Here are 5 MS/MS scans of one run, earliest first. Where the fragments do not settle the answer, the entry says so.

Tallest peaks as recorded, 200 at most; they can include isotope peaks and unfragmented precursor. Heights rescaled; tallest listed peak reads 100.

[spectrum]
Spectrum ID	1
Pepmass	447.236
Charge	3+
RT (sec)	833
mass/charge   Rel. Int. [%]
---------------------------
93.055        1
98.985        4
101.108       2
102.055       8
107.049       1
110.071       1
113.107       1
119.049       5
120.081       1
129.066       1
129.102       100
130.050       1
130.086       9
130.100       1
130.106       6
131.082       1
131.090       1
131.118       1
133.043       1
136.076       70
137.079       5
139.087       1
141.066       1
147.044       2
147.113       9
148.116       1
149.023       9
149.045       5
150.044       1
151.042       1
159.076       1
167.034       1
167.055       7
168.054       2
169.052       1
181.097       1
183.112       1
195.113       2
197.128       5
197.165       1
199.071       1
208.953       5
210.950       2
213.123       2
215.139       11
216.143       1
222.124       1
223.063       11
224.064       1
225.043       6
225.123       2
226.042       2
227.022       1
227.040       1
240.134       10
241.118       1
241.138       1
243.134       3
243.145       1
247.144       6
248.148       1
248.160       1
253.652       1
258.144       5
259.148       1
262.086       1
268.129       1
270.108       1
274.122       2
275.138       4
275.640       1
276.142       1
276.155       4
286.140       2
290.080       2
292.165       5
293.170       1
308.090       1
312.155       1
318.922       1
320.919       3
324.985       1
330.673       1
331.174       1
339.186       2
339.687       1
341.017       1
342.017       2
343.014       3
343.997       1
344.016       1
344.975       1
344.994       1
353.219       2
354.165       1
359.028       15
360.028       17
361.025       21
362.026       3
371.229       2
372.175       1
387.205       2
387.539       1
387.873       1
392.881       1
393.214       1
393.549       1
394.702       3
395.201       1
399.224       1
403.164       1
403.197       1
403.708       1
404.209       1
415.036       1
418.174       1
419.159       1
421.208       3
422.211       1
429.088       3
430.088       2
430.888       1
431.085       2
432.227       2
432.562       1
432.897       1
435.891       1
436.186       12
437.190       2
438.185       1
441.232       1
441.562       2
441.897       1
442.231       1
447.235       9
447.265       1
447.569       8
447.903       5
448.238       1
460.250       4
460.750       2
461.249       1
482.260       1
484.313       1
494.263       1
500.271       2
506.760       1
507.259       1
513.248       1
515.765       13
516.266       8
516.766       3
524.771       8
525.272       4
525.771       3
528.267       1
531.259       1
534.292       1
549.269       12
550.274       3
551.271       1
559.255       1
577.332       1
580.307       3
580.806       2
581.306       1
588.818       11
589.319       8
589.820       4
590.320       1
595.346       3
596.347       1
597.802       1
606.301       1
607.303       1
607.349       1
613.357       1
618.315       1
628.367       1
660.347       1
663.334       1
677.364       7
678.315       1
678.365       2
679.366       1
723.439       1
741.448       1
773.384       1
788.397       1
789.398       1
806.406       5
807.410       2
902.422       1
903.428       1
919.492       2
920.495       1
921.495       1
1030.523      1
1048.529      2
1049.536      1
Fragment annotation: 147.113 -> y1 | 276.155 -> y2 | 436.186 -> y3 | 549.269 -> y4 | 275.138 -> y4(2+) | 677.364 -> y5 | 339.186 -> y5(2+) | 806.406 -> y6 | 403.708 -> y6(2+) | 919.492 -> y7 | 460.250 -> y7(2+) | 1048.529 -> y8 | 524.771 -> y8(2+) | 588.818 -> y9(2+) | 392.881 -> y9(3+) | 292.165 -> b2 | 421.208 -> b3 | 534.292 -> b4 | 663.334 -> b5 | 129.102 -> y1-H2O | 130.086 -> y1-NH3 | 258.144 -> y2-H2O | 418.174 -> y3-H2O | 419.159 -> y3-NH3 | 531.259 -> y4-H2O | 330.673 -> y5-NH3(2+) | 788.397 -> y6-H2O | 394.702 -> y6-H2O(2+) | 1030.523 -> y8-H2O | 515.765 -> y8-H2O(2+) | 580.307 -> y9-NH3(2+) | 403.197 -> b3-H2O | 393.214 -> a3 | 441.232 -> precursor-H2O(3+) | 441.562 -> precursor-NH3(3+) | 447.235 -> precursor(3+) | 353.219 -> KEL-H2O internal | 354.165 -> ELE-H2O internal | 371.229 -> KEL internal | 372.175 -> ELE internal | 403.164 -> LC[Carbamidomethyl]E internal | 484.313 -> LEKL internal | 500.271 -> KELE internal | 101.108 -> imm(K) | 102.055 -> imm(E) | 133.043 -> imm(C(cam)) | 136.076 -> imm(Y) | 137.079 -> imm(Y) isotope | 148.116 -> y1 isotope | 259.148 -> y2-H2O isotope | 275.640 -> y4(2+) isotope | 293.170 -> b2 isotope | 331.174 -> y5-NH3(2+) isotope | 339.687 -> y5(2+) isotope | 395.201 -> y6-H2O(2+) isotope | 404.209 -> y6(2+) isotope | 422.211 -> b3 isotope | 437.190 -> y3 isotope | 441.897 -> precursor-NH3(3+) isotope | 442.231 -> precursor-NH3(3+) 2nd isotope | 447.569 -> precursor(3+) isotope | 447.903 -> precursor(3+) 2nd isotope | 448.238 -> precursor(3+) 3rd isotope | 460.750 -> y7(2+) isotope | 461.249 -> y7(2+) 2nd isotope | 516.266 -> y8-H2O(2+) isotope | 516.766 -> y8-H2O(2+) 2nd isotope | 525.272 -> y8(2+) isotope | 525.771 -> y8(2+) 2nd isotope | 550.274 -> y4 isotope | 580.806 -> y9-NH3(2+) isotope | 581.306 -> y9-NH3(2+) 2nd isotope | 589.319 -> y9(2+) isotope | 589.820 -> y9(2+) 2nd isotope | 590.320 -> y9(2+) 3rd isotope | 678.365 -> y5 isotope | 679.366 -> y5 2nd isotope | 789.398 -> y6-H2O isotope | 807.410 -> y6 isotope | 920.495 -> y7 isotope | 921.495 -> y7 2nd isotope | 1049.536 -> y8 isotope
Interpretation: YKELEKLC[Carbamidomethyl]EK
Estimated confidence: near certain, 99%
Other possibilities: none found
Molecular formula: C59H98N14O19S | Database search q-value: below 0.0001 | From protein: Putative outer membrane protein (VSAL_I0165, B6EPC2) | Protein positions: 42-51 | Species: Aliivibrio salmonicida | Measured neutral mass: 1338.686 Da | Order not fixed by the main ion series: none

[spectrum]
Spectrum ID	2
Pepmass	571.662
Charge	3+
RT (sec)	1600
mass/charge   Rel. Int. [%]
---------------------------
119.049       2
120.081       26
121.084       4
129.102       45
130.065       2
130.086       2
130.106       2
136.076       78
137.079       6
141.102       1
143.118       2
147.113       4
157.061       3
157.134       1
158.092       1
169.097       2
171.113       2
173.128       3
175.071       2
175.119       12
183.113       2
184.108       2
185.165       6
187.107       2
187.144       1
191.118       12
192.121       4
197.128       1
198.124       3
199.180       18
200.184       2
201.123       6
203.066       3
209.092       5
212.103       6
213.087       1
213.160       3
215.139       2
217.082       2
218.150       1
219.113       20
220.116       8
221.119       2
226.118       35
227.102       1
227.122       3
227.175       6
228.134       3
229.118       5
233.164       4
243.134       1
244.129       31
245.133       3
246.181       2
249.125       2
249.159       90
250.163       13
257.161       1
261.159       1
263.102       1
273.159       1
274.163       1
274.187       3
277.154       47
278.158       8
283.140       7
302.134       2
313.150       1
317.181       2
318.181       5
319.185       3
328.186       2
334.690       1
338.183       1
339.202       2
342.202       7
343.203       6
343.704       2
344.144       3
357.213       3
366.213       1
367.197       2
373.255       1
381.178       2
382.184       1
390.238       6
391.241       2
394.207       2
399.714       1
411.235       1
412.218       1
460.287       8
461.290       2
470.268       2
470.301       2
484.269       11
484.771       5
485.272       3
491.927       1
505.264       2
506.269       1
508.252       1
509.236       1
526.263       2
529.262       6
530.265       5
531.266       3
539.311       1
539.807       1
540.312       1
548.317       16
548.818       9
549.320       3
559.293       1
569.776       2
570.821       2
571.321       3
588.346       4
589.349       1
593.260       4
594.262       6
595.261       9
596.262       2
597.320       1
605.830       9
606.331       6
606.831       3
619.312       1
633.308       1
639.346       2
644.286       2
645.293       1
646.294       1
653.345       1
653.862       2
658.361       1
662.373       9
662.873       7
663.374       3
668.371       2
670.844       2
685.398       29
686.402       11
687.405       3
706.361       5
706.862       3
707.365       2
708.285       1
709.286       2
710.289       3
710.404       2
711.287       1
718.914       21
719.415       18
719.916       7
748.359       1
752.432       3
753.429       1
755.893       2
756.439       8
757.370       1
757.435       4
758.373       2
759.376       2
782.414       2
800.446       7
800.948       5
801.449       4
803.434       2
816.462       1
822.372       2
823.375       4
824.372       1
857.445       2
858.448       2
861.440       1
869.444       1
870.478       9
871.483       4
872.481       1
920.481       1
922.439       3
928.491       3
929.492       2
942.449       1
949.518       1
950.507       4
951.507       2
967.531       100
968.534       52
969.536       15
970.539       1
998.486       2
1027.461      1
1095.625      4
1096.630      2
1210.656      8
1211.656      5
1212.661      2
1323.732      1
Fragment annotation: 175.119 -> y1 | 274.187 -> y2 | 373.255 -> y3 | 460.287 -> y4 | 588.346 -> y5 | 685.398 -> y6 | 756.439 -> y7 | 870.478 -> y8 | 967.531 -> y9 | 484.269 -> y9(2+) | 1095.625 -> y10 | 548.317 -> y10(2+) | 1210.656 -> y11 | 605.830 -> y11(2+) | 1323.732 -> y12 | 662.373 -> y12(2+) | 718.914 -> y13(2+) | 800.446 -> y14(2+) | 277.154 -> b2 | 390.238 -> b3 | 158.092 -> y1-NH3 | 257.161 -> y2-NH3 | 668.371 -> y6-NH3 | 334.690 -> y6-NH3(2+) | 949.518 -> y9-H2O | 950.507 -> y9-NH3 | 539.311 -> y10-H2O(2+) | 539.807 -> y10-NH3(2+) | 597.320 -> y11-NH3(2+) | 653.862 -> y12-NH3(2+) | 710.404 -> y13-NH3(2+) | 470.268 -> b8-H2O(2+) | 249.159 -> a2 | 141.102 -> AP-CO internal | 169.097 -> AP internal | 184.108 -> PN-CO internal | 187.107 -> SV internal | 198.124 -> PQ-CO internal | 199.180 -> LI-CO internal | 201.123 -> ID-CO internal | 212.103 -> PN internal | 226.118 -> PQ internal | 227.175 -> LI internal | 229.118 -> ID internal | 244.129 -> DK internal | 283.140 -> PNA internal | 313.150 -> PQS internal | 342.202 -> LID internal | 357.213 -> IDK internal | 411.235 -> KPNA internal | 412.218 -> PQSV internal | 505.264 -> YLID internal | 508.252 -> PNAPQ internal | 136.076 -> imm(Y) | 137.079 -> imm(Y) isotope | 200.184 -> LI-CO internal isotope | 227.122 -> PQ internal isotope | 245.133 -> DK internal isotope | 250.163 -> a2 isotope | 278.158 -> b2 isotope | 391.241 -> b3 isotope | 461.290 -> y4 isotope | 484.771 -> y9(2+) isotope | 485.272 -> y9(2+) 2nd isotope | 506.269 -> YLID internal isotope | 540.312 -> y10-NH3(2+) isotope | 548.818 -> y10(2+) isotope | 549.320 -> y10(2+) 2nd isotope | 589.349 -> y5 isotope | 606.331 -> y11(2+) isotope | 606.831 -> y11(2+) 2nd isotope | 662.873 -> y12(2+) isotope | 663.374 -> y12(2+) 2nd isotope | 686.402 -> y6 isotope | 687.405 -> y6 2nd isotope | 719.415 -> y13(2+) isotope | 719.916 -> y13(2+) 2nd isotope | 757.435 -> y7 isotope | 800.948 -> y14(2+) isotope | 801.449 -> y14(2+) 2nd isotope | 871.483 -> y8 isotope | 872.481 -> y8 2nd isotope | 951.507 -> y9-NH3 isotope | 968.534 -> y9 isotope | 969.536 -> y9 2nd isotope | 970.539 -> y9 3rd isotope | 1096.630 -> y10 isotope | 1211.656 -> y11 isotope | 1212.661 -> y11 2nd isotope
Interpretation: IYLIDKPNAPQSVVR
Estimated confidence: near certain, 99%
Other possibilities: none found
Molecular formula: C78H129N21O22 | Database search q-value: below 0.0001 | From protein: Exported pepdidase, putative zinc protease (VSAL_I0642, B6EGB2) | Protein positions: 747-761 | Species: Aliivibrio salmonicida | Measured neutral mass: 1711.964 Da | Order not fixed by the main ion series: none

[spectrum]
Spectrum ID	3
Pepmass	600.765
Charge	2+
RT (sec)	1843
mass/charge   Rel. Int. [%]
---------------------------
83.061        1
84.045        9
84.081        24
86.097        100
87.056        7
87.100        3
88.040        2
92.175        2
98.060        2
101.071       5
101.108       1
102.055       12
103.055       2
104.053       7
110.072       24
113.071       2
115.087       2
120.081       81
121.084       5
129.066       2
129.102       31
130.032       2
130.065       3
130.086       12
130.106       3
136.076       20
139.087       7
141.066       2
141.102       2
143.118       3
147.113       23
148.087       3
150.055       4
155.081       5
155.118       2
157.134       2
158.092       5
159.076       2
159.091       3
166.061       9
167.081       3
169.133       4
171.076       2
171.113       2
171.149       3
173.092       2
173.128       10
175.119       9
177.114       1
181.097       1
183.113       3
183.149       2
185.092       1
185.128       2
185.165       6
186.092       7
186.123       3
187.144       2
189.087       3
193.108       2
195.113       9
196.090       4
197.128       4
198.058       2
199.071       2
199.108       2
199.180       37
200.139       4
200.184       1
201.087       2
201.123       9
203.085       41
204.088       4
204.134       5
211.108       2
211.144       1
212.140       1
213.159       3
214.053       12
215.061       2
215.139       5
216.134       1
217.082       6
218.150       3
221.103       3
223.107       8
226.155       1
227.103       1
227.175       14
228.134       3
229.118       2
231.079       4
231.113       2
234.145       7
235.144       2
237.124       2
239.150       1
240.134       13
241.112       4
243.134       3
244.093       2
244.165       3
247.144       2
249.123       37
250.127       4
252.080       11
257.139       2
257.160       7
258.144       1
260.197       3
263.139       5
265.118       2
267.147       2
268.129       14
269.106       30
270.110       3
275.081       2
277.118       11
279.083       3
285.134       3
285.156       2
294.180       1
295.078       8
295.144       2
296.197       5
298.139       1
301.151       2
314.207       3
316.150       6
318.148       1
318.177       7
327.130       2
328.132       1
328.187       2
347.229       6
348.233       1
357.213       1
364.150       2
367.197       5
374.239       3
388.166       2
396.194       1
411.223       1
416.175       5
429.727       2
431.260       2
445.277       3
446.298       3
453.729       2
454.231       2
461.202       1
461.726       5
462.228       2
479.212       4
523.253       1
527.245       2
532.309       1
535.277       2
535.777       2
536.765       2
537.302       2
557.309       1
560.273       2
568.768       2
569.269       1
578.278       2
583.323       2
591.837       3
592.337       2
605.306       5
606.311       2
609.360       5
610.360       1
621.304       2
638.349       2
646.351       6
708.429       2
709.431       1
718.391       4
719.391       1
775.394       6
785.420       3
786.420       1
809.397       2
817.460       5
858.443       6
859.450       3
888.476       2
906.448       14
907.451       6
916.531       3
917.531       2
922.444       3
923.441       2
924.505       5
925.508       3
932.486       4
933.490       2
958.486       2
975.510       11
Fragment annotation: 175.119 -> y1 | 605.306 -> y5 | 809.397 -> y7 | 906.448 -> y8 | 453.729 -> y8(2+) | 527.245 -> y9(2+) | 295.078 -> b2 | 158.092 -> y1-NH3 | 396.194 -> y7-H2O(2+) | 231.079 -> b2-CH4SO | 328.132 -> b3-CH4SO | 568.768 -> precursor-CH4SO(2+) | 84.045 -> imm(E-H2O) | 86.097 -> imm(L/I) | 102.055 -> imm(E) | 104.053 -> imm(M) | 120.081 -> imm(F) | 87.100 -> imm(L/I) isotope | 121.084 -> imm(F) isotope | 454.231 -> y8(2+) isotope | 569.269 -> precursor-CH4SO(2+) isotope | 606.311 -> y5 isotope | 907.451 -> y8 isotope
Interpretation: M[Oxidation]M[Oxidation]PGFGELMR
Estimated confidence: likely, 80%
Other possibilities: none found
Measured neutral mass: 1199.515 Da
Probably co-isolated: FESEVYVLSK [z=2] - 147.113 -> y1 | 234.145 -> y2 | 277.118 -> b2 | 347.229 -> y3 | 364.150 -> b3 | 446.298 -> y4 | 609.360 -> y5 | 708.429 -> y6 | 924.505 -> y8

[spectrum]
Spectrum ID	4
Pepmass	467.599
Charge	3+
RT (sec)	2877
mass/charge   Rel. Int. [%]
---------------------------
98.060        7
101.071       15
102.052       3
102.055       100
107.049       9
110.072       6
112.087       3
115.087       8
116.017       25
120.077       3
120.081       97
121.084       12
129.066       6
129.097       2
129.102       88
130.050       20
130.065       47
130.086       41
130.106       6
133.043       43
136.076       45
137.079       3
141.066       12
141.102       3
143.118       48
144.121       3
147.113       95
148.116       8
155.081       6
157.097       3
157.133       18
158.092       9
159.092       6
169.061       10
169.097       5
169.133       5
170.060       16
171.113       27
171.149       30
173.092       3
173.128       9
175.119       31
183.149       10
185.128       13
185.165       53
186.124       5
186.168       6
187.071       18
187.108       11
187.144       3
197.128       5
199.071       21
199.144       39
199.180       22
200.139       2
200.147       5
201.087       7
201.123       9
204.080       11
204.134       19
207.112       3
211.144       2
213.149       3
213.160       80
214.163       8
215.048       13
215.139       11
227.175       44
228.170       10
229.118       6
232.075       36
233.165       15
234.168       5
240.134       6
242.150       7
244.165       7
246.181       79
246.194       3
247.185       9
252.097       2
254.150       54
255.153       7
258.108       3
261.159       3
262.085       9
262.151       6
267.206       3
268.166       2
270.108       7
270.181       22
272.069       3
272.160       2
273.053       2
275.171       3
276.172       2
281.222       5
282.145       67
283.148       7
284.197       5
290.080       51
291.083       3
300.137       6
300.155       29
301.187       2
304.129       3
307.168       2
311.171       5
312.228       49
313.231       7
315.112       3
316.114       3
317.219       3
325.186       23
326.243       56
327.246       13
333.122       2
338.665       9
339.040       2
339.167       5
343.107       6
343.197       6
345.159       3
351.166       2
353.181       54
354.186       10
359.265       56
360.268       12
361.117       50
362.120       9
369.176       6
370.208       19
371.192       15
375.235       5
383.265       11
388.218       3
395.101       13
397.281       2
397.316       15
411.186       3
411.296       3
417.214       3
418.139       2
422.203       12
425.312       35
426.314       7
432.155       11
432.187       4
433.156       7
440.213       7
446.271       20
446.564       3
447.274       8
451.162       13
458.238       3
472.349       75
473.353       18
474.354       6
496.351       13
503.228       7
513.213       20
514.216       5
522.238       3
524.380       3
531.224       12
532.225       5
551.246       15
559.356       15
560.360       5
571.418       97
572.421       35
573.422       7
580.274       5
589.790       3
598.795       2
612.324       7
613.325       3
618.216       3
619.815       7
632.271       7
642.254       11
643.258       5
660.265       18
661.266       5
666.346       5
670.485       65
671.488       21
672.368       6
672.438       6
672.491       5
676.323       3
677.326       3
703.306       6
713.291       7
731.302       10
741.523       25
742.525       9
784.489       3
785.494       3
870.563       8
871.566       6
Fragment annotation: 147.113 -> y1 | 246.181 -> y2 | 359.265 -> y3 | 472.349 -> y4 | 571.418 -> y5 | 670.485 -> y6 | 741.523 -> y7 | 870.563 -> y8 | 187.071 -> b2 | 300.155 -> b3 | 371.192 -> b4 | 531.224 -> b5 | 660.265 -> b6 | 731.302 -> b7 | 129.102 -> y1-H2O | 130.086 -> y1-NH3 | 228.170 -> y2-H2O | 169.061 -> b2-H2O | 282.145 -> b3-H2O | 353.181 -> b4-H2O | 513.213 -> b5-H2O | 642.254 -> b6-H2O | 713.291 -> b7-H2O | 102.055 -> a1 | 272.160 -> a3 | 343.197 -> a4 | 503.228 -> a5 | 632.271 -> a6 | 703.306 -> a7 | 242.150 -> GIA internal | 270.181 -> AVV internal | 312.228 -> VVL internal | 326.243 -> VLL internal | 343.107 -> AC[Carbamidomethyl]E-H2O internal | 345.159 -> IAC[Carbamidomethyl] internal | 361.117 -> AC[Carbamidomethyl]E internal | 383.265 -> AVVL internal | 425.312 -> VVLL internal | 432.155 -> AC[Carbamidomethyl]EA internal | 133.043 -> imm(C(cam)) | 148.116 -> y1 isotope | 247.185 -> y2 isotope | 283.148 -> b3-H2O isotope | 313.231 -> VVL internal isotope | 327.246 -> VLL internal isotope | 354.186 -> b4-H2O isotope | 360.268 -> y3 isotope | 362.120 -> AC[Carbamidomethyl]E internal isotope | 426.314 -> VVLL internal isotope | 433.156 -> AC[Carbamidomethyl]EA internal isotope | 473.353 -> y4 isotope | 474.354 -> y4 2nd isotope | 514.216 -> b5-H2O isotope | 532.225 -> b5 isotope | 572.421 -> y5 isotope | 573.422 -> y5 2nd isotope | 643.258 -> b6-H2O isotope | 661.266 -> b6 isotope | 671.488 -> y6 isotope | 672.491 -> y6 2nd isotope | 742.525 -> y7 isotope | 871.566 -> y8 isotope
Interpretation: EGIAC[Carbamidomethyl]EAVVLLVK
Estimated confidence: near certain, 99%
Other possibilities: none found
Molecular formula: C62H109N15O19S | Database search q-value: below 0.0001 | From protein: 2-C-methyl-D-erythritol 2,4-cyclodiphosphate synthase (ispF, B6EKL5) | Protein positions: 144-156 | Species: Aliivibrio salmonicida | Measured neutral mass: 1399.775 Da | Order not fixed by the main ion series: E1-G2

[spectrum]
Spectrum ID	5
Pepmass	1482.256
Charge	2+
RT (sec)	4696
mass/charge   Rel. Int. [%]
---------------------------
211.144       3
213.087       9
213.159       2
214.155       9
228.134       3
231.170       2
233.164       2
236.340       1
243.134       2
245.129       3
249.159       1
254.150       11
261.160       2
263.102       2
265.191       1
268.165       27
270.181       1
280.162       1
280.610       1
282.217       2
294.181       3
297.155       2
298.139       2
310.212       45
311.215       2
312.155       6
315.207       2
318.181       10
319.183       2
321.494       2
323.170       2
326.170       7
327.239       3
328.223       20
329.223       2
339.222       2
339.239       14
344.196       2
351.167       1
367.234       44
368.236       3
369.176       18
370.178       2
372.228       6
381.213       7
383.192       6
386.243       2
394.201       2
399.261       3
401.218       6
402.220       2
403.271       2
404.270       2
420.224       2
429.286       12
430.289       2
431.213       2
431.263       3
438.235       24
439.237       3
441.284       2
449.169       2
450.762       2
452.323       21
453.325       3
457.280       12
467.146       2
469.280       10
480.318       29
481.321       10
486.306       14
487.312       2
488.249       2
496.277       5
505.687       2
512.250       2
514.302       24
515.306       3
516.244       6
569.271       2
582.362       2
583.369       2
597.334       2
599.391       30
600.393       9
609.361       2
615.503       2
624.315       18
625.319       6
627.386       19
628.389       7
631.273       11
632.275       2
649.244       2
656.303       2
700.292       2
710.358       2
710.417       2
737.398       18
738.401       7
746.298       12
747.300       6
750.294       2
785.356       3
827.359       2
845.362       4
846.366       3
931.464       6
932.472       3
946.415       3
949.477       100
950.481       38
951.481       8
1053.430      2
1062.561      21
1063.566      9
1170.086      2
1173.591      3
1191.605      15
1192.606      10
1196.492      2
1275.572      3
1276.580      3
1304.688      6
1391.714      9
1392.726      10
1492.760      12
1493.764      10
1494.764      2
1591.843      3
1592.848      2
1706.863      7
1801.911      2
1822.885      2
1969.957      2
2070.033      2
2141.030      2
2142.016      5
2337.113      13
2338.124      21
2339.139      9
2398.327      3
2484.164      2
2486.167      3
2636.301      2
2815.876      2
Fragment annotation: 294.181 -> y2 | 381.213 -> y3 | 438.235 -> y4 | 624.315 -> y5 | 737.398 -> y6 | 949.477 -> y8 | 1062.561 -> y9 | 1191.605 -> y10 | 1304.688 -> y11 | 1391.714 -> y12 | 1492.760 -> y13 | 1591.843 -> y14 | 1706.863 -> y15 | 2337.113 -> y21 | 268.165 -> b3 | 367.234 -> b4 | 480.318 -> b5 | 627.386 -> b6 | 420.224 -> y4-H2O | 931.464 -> y8-H2O | 1173.591 -> y10-H2O | 339.239 -> a4 | 452.323 -> a5 | 599.391 -> a6 | 211.144 -> LP internal | 213.087 -> PD internal | 213.159 -> VL internal | 233.164 -> LF-CO internal | 243.134 -> IE internal | 245.129 -> FP internal | 254.150 -> PVG internal | 261.160 -> LF internal | 263.102 -> DF internal | 310.212 -> LPV internal | 326.170 -> IPD internal | 344.196 -> FPV internal | 369.176 -> PVGD internal | 401.218 -> FPVG internal | 431.213 -> TSIE internal | 457.280 -> PVLF internal | 512.250 -> PDLW internal | 516.244 -> PVGDF internal | 569.271 -> PDLWG internal | 631.273 -> PVGDFD internal | 656.303 -> PDLWGS internal | 311.215 -> LPV internal isotope | 368.236 -> b4 isotope | 370.178 -> PVGD internal isotope | 402.220 -> FPVG internal isotope | 439.237 -> y4 isotope | 453.325 -> a5 isotope | 481.321 -> b5 isotope | 600.393 -> a6 isotope | 625.319 -> y5 isotope | 628.389 -> b6 isotope | 632.275 -> PVGDFD internal isotope | 738.401 -> y6 isotope | 932.472 -> y8-H2O isotope | 950.481 -> y8 isotope | 951.481 -> y8 2nd isotope | 1063.566 -> y9 isotope | 1192.606 -> y10 isotope | 1392.726 -> y12 isotope | 1493.764 -> y13 isotope | 1494.764 -> y13 2nd isotope | 1592.848 -> y14 isotope | 2338.124 -> y21 isotope | 2339.139 -> y21 2nd isotope
Interpretation: GLPVLFPVGDFDDVTSIEIPDLWGSFK
Estimated confidence: near certain, 99%
Other possibilities: none found
Molecular formula: C141H207N29O41 | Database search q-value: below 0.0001 | From protein: Exported protein (VSAL_I2387, B6EJU0) | Protein positions: 154-180 | Species: Aliivibrio salmonicida | Measured neutral mass: 2962.497 Da | Order not fixed by the main ion series: G1-P3, P7-D12, P20-D21, F26-K27

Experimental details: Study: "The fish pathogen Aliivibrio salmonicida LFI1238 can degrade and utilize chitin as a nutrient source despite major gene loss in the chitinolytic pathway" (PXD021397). Sample organism: Aliivibrio salmonicida LFI1238. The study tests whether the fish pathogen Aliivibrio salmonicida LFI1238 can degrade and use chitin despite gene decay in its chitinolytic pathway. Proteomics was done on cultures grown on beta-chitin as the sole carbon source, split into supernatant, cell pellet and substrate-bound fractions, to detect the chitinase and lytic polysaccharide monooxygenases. Sample conditions: strain: LFI1238; medium: minimal medium with 1% beta-chitin as sole carbon source; time: mid-exponential phase. Enzyme: trypsin. Instrument: Q Exactive, HCD.